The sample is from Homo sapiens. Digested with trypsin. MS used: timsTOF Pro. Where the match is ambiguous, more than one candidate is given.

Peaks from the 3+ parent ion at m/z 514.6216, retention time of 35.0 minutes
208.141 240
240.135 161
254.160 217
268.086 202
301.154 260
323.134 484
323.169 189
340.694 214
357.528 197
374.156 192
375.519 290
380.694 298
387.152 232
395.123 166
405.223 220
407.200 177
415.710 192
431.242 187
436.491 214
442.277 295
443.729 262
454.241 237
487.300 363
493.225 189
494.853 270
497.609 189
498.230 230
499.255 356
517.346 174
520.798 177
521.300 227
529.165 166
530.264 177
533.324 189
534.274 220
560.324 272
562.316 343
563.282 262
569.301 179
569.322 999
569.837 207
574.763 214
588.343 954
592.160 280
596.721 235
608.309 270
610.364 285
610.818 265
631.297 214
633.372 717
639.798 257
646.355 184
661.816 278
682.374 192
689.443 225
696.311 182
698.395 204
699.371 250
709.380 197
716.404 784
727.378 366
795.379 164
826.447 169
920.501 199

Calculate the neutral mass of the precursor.
Evaluating 3 × (m/z − 1.00728) gives 1540.843 Da.

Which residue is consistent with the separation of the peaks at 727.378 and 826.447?
Gap: 99.069 | Match: valine (V) | Residue mass: 99.068

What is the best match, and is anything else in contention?
FEKPPQVQTQALR
Assignment confidence: near certain

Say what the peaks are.
  487.30 y4
  588.34 y5
  716.40 y6
  520.80 y9++
  569.32 y10++
  633.37 y11++
  727.38 b6
  826.45 b7
  698.40 y6-H2O
  699.37 y6-NH3
  560.32 y10-H2O++
  323.17 internal PPQ
  521.30 y9++ M+1

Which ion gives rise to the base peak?
The peak at m/z 569.322 is y10++: the last 10 residues (PPQVQTQALR), charge 2+.

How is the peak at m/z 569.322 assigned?
The ion y10++ gives the peak at m/z 569.322; it corresponds to the last 10 residues (PPQVQTQALR), charge 2+.

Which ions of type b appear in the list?
b6 and b7.

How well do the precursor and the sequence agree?
+4.4 ppm, based on a calculated m/z of 514.6193.